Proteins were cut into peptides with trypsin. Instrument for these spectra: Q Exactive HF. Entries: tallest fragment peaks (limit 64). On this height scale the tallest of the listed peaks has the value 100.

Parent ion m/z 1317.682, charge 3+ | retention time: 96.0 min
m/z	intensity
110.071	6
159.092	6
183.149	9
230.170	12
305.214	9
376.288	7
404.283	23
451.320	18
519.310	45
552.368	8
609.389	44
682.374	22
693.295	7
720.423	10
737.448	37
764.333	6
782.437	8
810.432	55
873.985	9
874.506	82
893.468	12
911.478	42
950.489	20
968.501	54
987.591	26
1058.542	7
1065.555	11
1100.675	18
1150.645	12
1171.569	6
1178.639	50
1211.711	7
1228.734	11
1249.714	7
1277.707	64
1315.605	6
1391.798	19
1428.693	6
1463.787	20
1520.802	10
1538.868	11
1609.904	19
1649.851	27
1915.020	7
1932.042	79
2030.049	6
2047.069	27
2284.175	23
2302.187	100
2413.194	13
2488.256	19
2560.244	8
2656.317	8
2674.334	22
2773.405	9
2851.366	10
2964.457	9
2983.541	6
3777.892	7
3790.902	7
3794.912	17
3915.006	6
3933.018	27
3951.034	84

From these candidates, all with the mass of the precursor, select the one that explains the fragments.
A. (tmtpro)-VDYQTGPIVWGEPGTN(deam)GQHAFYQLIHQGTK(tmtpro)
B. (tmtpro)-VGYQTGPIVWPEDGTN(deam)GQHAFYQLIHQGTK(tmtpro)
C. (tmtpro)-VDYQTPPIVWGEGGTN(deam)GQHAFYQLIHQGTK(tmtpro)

A
For the b and y ions, the match counts are 36 for A, 20 for B and 25 for C.

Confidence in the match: high, 98%
Matched peaks: y18 at 2302.187 | precursor at 3951.034 | y5 at 874.506 | y14 at 1932.042 | b9 at 1277.707 | b4 at 810.432 | b6 at 968.501 | b8 at 1178.639 | b2 at 519.310 | y3 at 609.389 | b5 at 911.478 | y4 at 737.448 | b12 at 1649.851 | y15 at 2047.069 | y6 at 987.591 | y18-18 at 2284.175 | b1 at 404.283 | b3 at 682.374 | y21 at 2674.334 | b6-18 at 950.489 | b10 at 1463.787 | y11 at 1609.904 | y20 at 2488.256 | y9 at 1391.798 | y7 at 1100.675 | y1 at 451.320 | b20 at 2413.194 | a8 at 1150.645 | b5-18 at 893.468 | y10 at 1538.868 | y8 at 1228.734 | b7 at 1065.555 | y4-17 at 720.423 | b23 at 2851.366 | b11 at 1520.802 | y22 at 2773.405 | b24 at 2964.457 | y12^2 at 873.985 | tag ion at 305.214 | y21-18 at 2656.317 | a4 at 782.437 | y2 at 552.368 | b21 at 2560.244 | a1 at 376.288 | y8-17 at 1211.711 | a9 at 1249.714 | y14-17 at 1915.020 | y15-17 at 2030.049 | b19^2 at 1171.569 | imm. H at 110.071 | imm. W at 159.092 | y24 at 2983.541